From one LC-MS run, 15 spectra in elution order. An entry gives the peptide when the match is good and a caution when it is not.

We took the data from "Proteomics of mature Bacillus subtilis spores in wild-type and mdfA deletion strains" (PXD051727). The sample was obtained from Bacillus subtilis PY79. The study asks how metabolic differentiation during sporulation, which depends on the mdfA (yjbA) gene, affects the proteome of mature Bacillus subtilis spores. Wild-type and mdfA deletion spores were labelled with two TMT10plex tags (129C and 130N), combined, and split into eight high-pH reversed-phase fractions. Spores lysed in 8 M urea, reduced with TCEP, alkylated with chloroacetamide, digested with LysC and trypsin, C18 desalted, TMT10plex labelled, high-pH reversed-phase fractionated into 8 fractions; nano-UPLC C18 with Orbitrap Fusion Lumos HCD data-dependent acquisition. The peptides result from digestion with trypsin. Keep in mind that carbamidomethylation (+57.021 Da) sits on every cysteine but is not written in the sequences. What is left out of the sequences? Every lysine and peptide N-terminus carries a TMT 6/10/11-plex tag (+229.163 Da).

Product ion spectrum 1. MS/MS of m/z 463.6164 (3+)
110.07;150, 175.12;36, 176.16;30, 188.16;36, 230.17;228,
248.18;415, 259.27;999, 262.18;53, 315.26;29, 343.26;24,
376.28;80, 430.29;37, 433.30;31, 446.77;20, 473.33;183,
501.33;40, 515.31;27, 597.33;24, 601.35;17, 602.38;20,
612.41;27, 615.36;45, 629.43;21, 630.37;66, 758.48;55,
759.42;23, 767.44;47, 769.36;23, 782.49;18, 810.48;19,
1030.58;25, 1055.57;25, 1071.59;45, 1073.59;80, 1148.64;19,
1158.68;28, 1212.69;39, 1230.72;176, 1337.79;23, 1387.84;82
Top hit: LSAEERPK at M+1
Match confidence: firm, 99%
PTMs: only the fixed ones; Bonds covered: 7 of 7; Neutral mass: 1387.827 Da (M+1 peak); Order not fixed by the main ion series: none
Explained peaks:
230.17	tag ion
315.26	a1
343.26	b1
376.28	y1
430.29	b2
473.33	y2
501.33	b3
602.38	a4
612.41	y3-NH3
629.43	y3
630.37	b4
758.48	y4
759.42	b5
1387.84	parent

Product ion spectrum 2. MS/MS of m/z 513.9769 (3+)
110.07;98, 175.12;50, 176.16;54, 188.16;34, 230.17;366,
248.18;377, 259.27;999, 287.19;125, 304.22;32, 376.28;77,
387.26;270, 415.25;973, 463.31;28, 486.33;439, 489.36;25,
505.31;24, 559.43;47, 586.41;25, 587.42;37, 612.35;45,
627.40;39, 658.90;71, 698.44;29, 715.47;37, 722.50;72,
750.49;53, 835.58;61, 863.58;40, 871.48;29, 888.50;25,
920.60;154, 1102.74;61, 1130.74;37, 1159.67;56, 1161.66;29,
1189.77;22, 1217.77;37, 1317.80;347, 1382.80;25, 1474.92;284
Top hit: KYLGPISM[Oxidation]R at M+1
Match confidence: good, 90%
PTMs: oxidation on M8; Bonds covered: 6 of 8; Neutral mass: 1538.909 Da (M+1 peak); Order not fixed by the main ion series: K1-Y2, P5-I6
Explained peaks:
175.12	y1
230.17	tag ion
559.43	a1
612.35	y6-CH4SO
722.50	a2
750.49	b2
835.58	a3
863.58	b3
888.50	y8-CH4SO
920.60	b4
1102.74	a6
1130.74	b6
1189.77	a7
1217.77	b7

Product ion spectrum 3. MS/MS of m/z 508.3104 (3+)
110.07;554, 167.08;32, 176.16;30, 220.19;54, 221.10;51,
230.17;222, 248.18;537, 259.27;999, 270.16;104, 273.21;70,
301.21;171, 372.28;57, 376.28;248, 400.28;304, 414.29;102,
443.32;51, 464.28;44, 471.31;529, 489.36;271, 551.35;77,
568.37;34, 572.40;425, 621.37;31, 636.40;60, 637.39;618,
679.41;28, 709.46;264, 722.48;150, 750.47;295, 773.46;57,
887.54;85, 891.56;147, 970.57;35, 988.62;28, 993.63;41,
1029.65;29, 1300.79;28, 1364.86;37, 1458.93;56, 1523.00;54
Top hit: AVAPS[Dehydrated]IHM[Oxidation]IK
Match confidence: good, 90%
PTMs: dehydration on S5 and oxidation on M8; Mass error: -0.9 ppm; Bonds covered: 9 of 9; Neutral mass: 1521.909 Da; Order not fixed by the main ion series: none
Explained peaks:
110.07	imm(H)
167.08	internal PS[Dehydrated]
230.17	tag ion
273.21	a1
301.21	b1
372.28	a2
376.28	y1
400.28	b2
443.32	a3
471.31	b3
489.36	y2
568.37	b4
572.40	y3-CH4SO
636.40	y3
637.39	b5
709.46	y4-CH4SO
722.48	a6
750.47	b6
773.46	y4
887.54	b7
891.56	y6-CH4SO
970.57	b8-CH4SO
988.62	y7-CH4SO

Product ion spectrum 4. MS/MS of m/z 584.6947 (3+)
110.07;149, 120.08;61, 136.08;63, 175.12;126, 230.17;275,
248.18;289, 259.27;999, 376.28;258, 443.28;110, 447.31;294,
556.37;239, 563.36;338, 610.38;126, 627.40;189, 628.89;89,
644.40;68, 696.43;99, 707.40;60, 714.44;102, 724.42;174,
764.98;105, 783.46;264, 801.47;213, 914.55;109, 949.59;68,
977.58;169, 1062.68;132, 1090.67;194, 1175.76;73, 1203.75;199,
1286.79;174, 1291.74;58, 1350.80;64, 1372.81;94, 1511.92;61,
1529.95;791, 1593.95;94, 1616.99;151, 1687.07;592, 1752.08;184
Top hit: VNIASSLLNYAK at M+1
Match confidence: good, 90%
PTMs: only the fixed ones; Bonds covered: 10 of 11; Neutral mass: 1751.062 Da (M+1 peak); Order not fixed by the main ion series: V1-N2
Explained peaks:
136.08	imm(Y)
230.17	tag ion
376.28	y1
443.28	b2
447.31	y2
556.37	b3
610.38	y3
627.40	b4
696.43	b5-H2O
707.40	y4-NH3
714.44	b5
724.42	y4
783.46	b6-H2O
801.47	b6
914.55	b7
1291.74	y10-NH3

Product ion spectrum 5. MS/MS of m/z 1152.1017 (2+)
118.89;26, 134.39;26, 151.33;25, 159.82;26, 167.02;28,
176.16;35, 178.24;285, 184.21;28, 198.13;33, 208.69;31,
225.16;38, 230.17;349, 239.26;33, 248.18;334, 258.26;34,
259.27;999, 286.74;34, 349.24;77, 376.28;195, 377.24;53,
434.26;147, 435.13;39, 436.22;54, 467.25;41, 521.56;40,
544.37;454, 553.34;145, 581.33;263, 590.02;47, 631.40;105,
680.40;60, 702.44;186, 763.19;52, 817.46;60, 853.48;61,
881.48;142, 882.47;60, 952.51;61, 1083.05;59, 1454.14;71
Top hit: FGFVSNAM[Oxidation]SLWDASPAK at M+1
Match confidence: good, 85%
Alternatives: FGFVSNAMSLW[Oxidation]DASPAK at M+1 [speculative, 10%]
The fragments leave the site open.
PTMs: oxidation on M8; Bonds covered: 11 of 16; Neutral mass: 2302.189 Da (M+1 peak); Order not fixed by the main ion series: S5-N6, M8-W11, P15-A16
Explained peaks for the leading candidate:
230.17	tag ion
349.24	a1
376.28	y1
377.24	b1
434.26	b2
544.37	y3
553.34	a3
581.33	b3
631.40	y4
680.40	b4
702.44	y5
817.46	y6
853.48	a6
881.48	b6
952.51	b7

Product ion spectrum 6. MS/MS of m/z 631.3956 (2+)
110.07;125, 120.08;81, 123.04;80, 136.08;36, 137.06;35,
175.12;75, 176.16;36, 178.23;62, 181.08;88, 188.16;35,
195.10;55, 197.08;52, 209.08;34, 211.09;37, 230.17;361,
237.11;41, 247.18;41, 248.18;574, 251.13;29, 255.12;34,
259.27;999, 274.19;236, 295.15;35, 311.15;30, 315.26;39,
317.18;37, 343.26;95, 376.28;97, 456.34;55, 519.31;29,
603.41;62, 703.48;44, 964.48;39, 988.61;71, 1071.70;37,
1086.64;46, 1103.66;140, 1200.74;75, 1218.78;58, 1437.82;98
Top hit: LLFVLGDVR at M+1
Match confidence: firm, 98%
PTMs: only the fixed ones; Bonds covered: 5 of 8; Neutral mass: 1260.777 Da (M+1 peak); Order not fixed by the main ion series: V4-D7
Explained peaks:
120.08	imm(F)
175.12	y1
230.17	tag ion
274.19	y2
315.26	a1
343.26	b1
456.34	b2
603.41	b3

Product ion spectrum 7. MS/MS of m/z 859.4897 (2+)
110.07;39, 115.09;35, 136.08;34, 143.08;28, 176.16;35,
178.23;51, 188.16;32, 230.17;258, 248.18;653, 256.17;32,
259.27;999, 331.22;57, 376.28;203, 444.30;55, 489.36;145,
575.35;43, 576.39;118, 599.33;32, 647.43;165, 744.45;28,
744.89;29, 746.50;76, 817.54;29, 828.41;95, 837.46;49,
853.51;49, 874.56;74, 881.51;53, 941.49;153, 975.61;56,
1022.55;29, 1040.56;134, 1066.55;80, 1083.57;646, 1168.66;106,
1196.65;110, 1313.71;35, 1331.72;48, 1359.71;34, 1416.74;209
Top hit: TLMFN[Deamidated]IYDLK at M+1
Match confidence: tentative, 50%
Neutral mass: 1716.965 Da (M+1 peak)
Explained peaks:
136.08	imm(Y)
230.17	tag ion
331.22	b1
376.28	y1
444.30	b2
489.36	y2
575.35	b3

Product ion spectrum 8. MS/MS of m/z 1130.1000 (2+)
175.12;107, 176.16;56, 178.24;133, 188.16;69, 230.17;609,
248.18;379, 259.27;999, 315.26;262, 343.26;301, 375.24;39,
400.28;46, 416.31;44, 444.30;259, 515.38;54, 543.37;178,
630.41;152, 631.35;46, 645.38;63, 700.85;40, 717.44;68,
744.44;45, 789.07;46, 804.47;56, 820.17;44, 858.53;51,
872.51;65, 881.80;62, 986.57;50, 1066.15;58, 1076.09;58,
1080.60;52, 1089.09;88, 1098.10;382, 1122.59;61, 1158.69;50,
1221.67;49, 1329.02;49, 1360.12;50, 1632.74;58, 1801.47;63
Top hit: LTVSSSM[Oxidation]SFSELIQQISR at M+1
Match confidence: firm, 99%
PTMs: oxidation on M7; Bonds covered: 11 of 17; Neutral mass: 2258.185 Da (M+1 peak); Order not fixed by the main ion series: M7-S10, E11-L12, I16-S17
Explained peaks:
175.12	y1
230.17	tag ion
315.26	a1
343.26	b1
375.24	y3
416.31	a2
444.30	b2
515.38	a3
543.37	b3
630.41	b4
631.35	y5
717.44	b5
744.44	y6
804.47	b6
986.57	y8

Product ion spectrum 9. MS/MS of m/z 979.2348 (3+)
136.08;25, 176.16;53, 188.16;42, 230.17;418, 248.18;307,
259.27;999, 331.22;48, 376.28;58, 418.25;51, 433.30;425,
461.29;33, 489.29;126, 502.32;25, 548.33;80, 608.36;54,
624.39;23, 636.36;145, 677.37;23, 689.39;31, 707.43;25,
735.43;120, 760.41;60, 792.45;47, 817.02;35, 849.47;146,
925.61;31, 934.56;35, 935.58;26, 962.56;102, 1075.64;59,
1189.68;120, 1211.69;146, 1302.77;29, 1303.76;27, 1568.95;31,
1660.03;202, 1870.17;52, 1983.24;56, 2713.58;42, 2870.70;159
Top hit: TSAFVGGLLNIKPLLQM[Oxidation]EDGK at M+1
Match confidence: good, 95%
PTMs: oxidation on M17; Bonds covered: 18 of 20; Neutral mass: 2934.683 Da (M+1 peak); Order not fixed by the main ion series: P13-L14, Q16-M17
Explained peaks:
230.17	tag ion
331.22	b1
376.28	y1
418.25	b2
433.30	y2
461.29	a3
489.29	b3
548.33	y3
608.36	a4
636.36	b4
677.37	y4
707.43	a5
735.43	b5
760.41	y5-CH4SO
792.45	b6
849.47	b7
934.56	a8
935.58	b14^2
962.56	b8
1075.64	b9
1189.68	b10
1211.69	y9-CH4SO
1302.77	b11
1568.95	y10-CH4SO
1660.03	b12
1870.17	b14
1983.24	b15

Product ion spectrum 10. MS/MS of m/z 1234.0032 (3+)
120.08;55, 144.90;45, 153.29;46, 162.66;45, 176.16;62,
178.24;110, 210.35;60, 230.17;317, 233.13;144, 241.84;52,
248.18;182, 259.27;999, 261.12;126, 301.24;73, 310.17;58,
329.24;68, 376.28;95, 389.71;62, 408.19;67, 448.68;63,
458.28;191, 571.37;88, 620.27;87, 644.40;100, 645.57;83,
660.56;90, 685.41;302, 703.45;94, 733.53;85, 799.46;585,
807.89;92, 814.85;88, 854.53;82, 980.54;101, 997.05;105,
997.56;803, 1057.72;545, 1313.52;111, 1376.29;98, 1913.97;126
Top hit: VELNNPTPYFTELTAFYTYM[Oxidation]PINKK at M+2
Match confidence: good, 85%
PTMs: oxidation on M20; Bonds covered: 9 of 24; Neutral mass: 3698.988 Da (M+2 peak); Order not fixed by the main ion series: P6-T7, P8-M20, P21-N23
Explained peaks:
120.08	imm(F)
230.17	tag ion
233.13	internal PY-CO
261.12	internal PY
301.24	a1
329.24	b1
376.28	y1
408.19	internal PYF
458.28	b2
571.37	b3
685.41	b4
733.53	y2
799.46	b5
980.54	b7-NH3
997.56	b7
1057.72	y5

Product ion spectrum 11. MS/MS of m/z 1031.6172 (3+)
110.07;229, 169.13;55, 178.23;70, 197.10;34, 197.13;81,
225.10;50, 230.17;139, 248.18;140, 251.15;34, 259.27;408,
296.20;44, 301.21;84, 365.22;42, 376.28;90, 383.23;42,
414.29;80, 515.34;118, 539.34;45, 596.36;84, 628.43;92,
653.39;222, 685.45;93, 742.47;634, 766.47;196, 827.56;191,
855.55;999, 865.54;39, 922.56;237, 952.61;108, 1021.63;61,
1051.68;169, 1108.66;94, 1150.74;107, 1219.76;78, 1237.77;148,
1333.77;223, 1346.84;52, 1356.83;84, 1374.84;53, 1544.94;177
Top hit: ALTLGGIPVVSHLGLTPQSVGVLGGYK at M+1
Match confidence: firm, 99%
PTMs: only the fixed ones; Bonds covered: 23 of 26; Neutral mass: 3091.830 Da (M+1 peak); Order not fixed by the main ion series: L13-G14, L15-T16, P17-Q18
Explained peaks:
110.07	imm(H)
169.13	internal PV-CO
197.10	internal SH-CO
197.13	internal PV
225.10	internal SH
230.17	tag ion
251.15	internal HL
296.20	internal PVV
301.21	b1
376.28	y1
383.23	internal PVVS
414.29	b2
515.34	b3
539.34	y2
596.36	y3
628.43	b4
653.39	y4
685.45	b5
742.47	b6
766.47	y5
827.56	a7
855.55	b7
865.54	y6
922.56	y7
952.61	b8
1021.63	y8
1051.68	b9
1108.66	y9
1150.74	b10
1219.76	b11-H2O
1237.77	b11
1333.77	y11
1346.84	a12
1356.83	b12-H2O
1374.84	b12
1544.94	b14

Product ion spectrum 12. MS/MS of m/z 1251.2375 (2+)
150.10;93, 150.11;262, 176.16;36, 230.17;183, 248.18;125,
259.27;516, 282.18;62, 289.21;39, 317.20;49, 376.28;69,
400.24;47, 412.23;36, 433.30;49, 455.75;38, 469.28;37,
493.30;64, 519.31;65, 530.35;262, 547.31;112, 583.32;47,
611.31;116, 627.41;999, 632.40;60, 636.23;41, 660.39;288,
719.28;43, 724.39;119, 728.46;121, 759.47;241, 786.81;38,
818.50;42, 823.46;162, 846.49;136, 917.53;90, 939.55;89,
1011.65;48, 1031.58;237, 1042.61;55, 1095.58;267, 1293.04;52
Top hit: SM[Oxidation]FIVSANPLALGLLTPPGK at M+1
Match confidence: firm, 99%
PTMs: oxidation on M2; Bonds covered: 11 of 19; Neutral mass: 2500.460 Da (M+1 peak); Order not fixed by the main ion series: M2-F3, S6-N8, P9-L12, G13-L15
Explained peaks:
230.17	tag ion
282.18	internal PLA
289.21	a1
317.20	b1
376.28	y1
400.24	b2-CH4SO
433.30	y2
530.35	y3
547.31	b3-CH4SO
583.32	a3
611.31	b3
627.41	y4
660.39	b4-CH4SO
724.39	b4
728.46	y5
759.47	b5-CH4SO
823.46	b5
846.49	b6-CH4SO
917.53	b7-CH4SO
1011.65	y8
1031.58	b8-CH4SO
1095.58	b8

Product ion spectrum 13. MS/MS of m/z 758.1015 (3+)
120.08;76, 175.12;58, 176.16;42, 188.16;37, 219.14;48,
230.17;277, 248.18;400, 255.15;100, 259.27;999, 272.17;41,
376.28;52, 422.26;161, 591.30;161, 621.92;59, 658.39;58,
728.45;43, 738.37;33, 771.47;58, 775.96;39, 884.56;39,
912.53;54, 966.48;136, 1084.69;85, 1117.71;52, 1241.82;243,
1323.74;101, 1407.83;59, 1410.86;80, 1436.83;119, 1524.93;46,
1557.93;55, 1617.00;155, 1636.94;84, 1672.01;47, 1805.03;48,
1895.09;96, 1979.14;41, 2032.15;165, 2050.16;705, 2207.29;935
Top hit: M[Oxidation]YDFLDKLISVSLPR at M+1
Match confidence: firm, 99%
PTMs: oxidation on M1; Bonds covered: 8 of 14; Neutral mass: 2271.283 Da (M+1 peak); Order not fixed by the main ion series: Y2-D3, F4-D6, S10-L13
Explained peaks:
120.08	imm(F)
175.12	y1
230.17	tag ion
255.15	y2-NH3
272.17	y2
591.30	b3-CH4SO
658.39	y6
738.37	b4-CH4SO
771.47	y7
884.56	y8
966.48	b6-CH4SO
1241.82	y9
1323.74	b7-CH4SO
1436.83	b8-CH4SO
1617.00	y12
1636.94	b10-CH4SO
1895.09	y14

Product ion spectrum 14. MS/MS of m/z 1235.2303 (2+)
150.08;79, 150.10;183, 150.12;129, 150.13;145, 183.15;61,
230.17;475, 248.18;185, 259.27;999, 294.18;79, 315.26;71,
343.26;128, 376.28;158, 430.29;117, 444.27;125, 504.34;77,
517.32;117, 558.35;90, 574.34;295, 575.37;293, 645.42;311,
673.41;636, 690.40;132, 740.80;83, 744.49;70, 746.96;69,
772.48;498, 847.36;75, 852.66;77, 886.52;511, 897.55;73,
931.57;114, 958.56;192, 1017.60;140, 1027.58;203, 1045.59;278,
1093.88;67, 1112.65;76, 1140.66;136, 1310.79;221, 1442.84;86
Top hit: LSSGVVWSLPITLPVDAQK at M+1
Match confidence: firm, 99%
PTMs: only the fixed ones; Bonds covered: 14 of 18; Neutral mass: 2468.446 Da (M+1 peak); Order not fixed by the main ion series: P10-L13, P14-V15
Explained peaks:
230.17	tag ion
315.26	a1
343.26	b1
376.28	y1
430.29	b2
504.34	y2
517.32	b3
574.34	b4
575.37	y3
645.42	a5
673.41	b5
690.40	y4
744.49	a6
772.48	b6
886.52	y6
958.56	b7
1017.60	a8
1027.58	b8-H2O
1045.59	b8
1140.66	b9-H2O
1310.79	y10

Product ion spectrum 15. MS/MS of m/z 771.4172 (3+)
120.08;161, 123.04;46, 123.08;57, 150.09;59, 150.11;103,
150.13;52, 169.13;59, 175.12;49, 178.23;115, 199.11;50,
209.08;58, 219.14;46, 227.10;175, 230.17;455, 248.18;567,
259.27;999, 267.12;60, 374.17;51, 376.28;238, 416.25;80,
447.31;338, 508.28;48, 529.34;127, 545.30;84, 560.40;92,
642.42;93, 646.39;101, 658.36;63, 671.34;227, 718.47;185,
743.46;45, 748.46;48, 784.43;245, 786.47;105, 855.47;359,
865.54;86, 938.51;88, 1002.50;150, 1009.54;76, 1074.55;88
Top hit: MFYLAM[Oxidation]APEFFGTIAK at M+1
Match confidence: firm, 99%
PTMs: oxidation on M6; Bonds covered: 10 of 15; Neutral mass: 2311.230 Da (M+1 peak); Order not fixed by the main ion series: M1-F2, A7-F10, G12-T13
Explained peaks:
120.08	imm(F)
230.17	tag ion
374.17	internal PEF
376.28	y1
447.31	y2
508.28	b2
560.40	y3
671.34	b3
718.47	y5
784.43	b4
855.47	b5
865.54	y6
938.51	b6-CH4SO
1002.50	b6
1009.54	b7-CH4SO